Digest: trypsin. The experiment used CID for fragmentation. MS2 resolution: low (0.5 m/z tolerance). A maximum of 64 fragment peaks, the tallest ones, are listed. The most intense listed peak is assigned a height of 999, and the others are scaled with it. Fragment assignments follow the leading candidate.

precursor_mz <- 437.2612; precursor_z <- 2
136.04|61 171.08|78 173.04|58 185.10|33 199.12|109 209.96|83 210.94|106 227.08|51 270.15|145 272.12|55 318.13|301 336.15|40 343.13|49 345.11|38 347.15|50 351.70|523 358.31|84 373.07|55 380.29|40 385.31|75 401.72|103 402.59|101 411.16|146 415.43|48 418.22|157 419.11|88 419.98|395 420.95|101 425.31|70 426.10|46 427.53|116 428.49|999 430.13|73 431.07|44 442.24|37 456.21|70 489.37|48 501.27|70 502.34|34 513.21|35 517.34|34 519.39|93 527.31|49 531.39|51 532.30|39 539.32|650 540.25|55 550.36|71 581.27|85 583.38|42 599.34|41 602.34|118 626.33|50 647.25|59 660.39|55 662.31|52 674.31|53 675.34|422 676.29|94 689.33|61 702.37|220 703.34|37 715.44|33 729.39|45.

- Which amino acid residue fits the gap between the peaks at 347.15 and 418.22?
  For a gap of 71.07, the match is alanine (A), with residue mass 71.04.

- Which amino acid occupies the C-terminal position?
  Arginine (R)

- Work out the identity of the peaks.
  209.96,y(4)²⁺
272.12,b(3)
343.13,b(4)
347.15,y(3)
358.31,y(7)²⁺
418.22,y(4)
428.49,p-H2O²⁺
456.21,b(5)
527.31,b(6)
531.39,y(5)
602.34,y(6)
715.44,y(7)

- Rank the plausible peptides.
  #1 SAIALATAR - fairly confident, 95%

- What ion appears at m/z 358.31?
  m/z 358.31 is identified as y(7)²⁺, representing the last 7 residues (IALATAR), charge 2+.

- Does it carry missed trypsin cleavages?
  Zero.

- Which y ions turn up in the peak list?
  y3, y4, y5, y6 and y7.